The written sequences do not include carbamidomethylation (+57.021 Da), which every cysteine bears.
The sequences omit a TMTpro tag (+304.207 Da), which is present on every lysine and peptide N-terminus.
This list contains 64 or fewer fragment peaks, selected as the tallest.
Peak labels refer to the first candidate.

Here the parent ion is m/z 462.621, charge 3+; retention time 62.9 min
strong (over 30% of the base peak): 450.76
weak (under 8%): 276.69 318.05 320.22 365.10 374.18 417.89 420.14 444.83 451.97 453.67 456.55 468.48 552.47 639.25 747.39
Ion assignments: b4 at 747.39, b4 2+ at 374.18, b5 2+ +S at 417.89, parent-H2O 3+ at 456.55
Best hit: LESLSTK
Match confidence: 0.90
PTMs: only the fixed ones; Cleavages seen: 2 of 6; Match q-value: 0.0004; Measured neutral mass: 1384.841 Da; Stretches of unproven order: L1-L4, T6-K7

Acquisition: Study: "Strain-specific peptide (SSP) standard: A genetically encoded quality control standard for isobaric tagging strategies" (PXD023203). Sample source (organism): Mus musculus. The sample: material: liver; mixed channels: liver from 8 mouse strains (129S1/SvImJ, A/J, C57BL/6J, CAST/EiJ, NOD/ShiLtJ, NZO/HlLtJ, PWK/PhJ, WSB/EiJ). Digested with trypsin. How were the spectra acquired? On Orbitrap Eclipse, using CID. Fragments were measured at unit resolution, so match them within 0.5 m/z.